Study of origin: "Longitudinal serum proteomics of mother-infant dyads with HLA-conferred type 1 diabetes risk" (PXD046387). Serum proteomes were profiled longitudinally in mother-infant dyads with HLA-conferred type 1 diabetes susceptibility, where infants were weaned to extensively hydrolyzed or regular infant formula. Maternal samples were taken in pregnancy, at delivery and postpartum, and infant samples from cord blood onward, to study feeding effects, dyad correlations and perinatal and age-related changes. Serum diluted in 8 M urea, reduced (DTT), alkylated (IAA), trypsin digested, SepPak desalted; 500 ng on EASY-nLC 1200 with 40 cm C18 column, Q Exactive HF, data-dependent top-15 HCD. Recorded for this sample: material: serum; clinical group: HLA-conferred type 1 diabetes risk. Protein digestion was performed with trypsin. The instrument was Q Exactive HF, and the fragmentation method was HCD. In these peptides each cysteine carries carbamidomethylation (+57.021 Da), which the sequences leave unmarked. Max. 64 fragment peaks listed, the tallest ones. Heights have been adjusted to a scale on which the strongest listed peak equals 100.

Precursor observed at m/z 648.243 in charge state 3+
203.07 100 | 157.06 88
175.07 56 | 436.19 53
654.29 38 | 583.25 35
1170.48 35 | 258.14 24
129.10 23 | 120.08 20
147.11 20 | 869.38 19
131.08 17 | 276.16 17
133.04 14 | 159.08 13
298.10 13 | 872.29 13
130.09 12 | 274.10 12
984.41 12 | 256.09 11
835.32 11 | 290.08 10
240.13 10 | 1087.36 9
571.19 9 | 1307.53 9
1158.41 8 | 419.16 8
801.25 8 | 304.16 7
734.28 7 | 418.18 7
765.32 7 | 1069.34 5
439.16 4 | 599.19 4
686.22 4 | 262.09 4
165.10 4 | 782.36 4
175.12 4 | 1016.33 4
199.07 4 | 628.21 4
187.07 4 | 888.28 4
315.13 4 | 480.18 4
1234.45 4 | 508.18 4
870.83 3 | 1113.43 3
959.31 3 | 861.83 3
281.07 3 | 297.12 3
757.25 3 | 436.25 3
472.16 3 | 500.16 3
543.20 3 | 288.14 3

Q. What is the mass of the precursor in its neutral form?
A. Evaluating 3 × (m/z − 1.00728) gives 1941.707 Da.

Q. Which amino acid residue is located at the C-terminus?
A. Lysine [K].

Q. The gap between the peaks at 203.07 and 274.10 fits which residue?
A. The spacing comes out at 71.03. That corresponds to alanine (A), residue mass 71.04.

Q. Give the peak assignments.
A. 147.11 = y1 +K, 276.16 = y2 +E, 436.19 = y3 +C, 583.25 = y4 +F, 654.29 = y5 +A, 782.36 = y6 +Q, 869.38 = y7 +S, 984.41 = y8 +D, 1170.48 = y10 +GE, 1307.53 = y11 +H, 734.28 = y12²⁺ +C, 835.32 = y14²⁺ +SD, 870.83 = y15²⁺ +A, 203.07 = b2 +SD, 274.10 = b3 +A, 959.31 = b9, 129.10 = y1-H2O, 130.09 = y1-NH3, 258.14 = y2-H2O, 418.18 = y3-H2O, 419.16 = y3-NH3, 765.32 = y6-NH3, 861.83 = y15-H2O²⁺, 256.09 = b3-H2O, 175.07 = a2, 131.08 = internal AS-CO, 159.08 = internal AS, 187.07 = internal DA, 262.09 = internal CE-CO, 290.08 = internal CE, 298.10 = internal CH, 439.16 = internal HGED, 500.16 = internal SDCH, 120.08 = imm F, 133.04 = imm C(cam)

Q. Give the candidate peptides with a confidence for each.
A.
#1 SDASDCHGEDSQAFCEK, high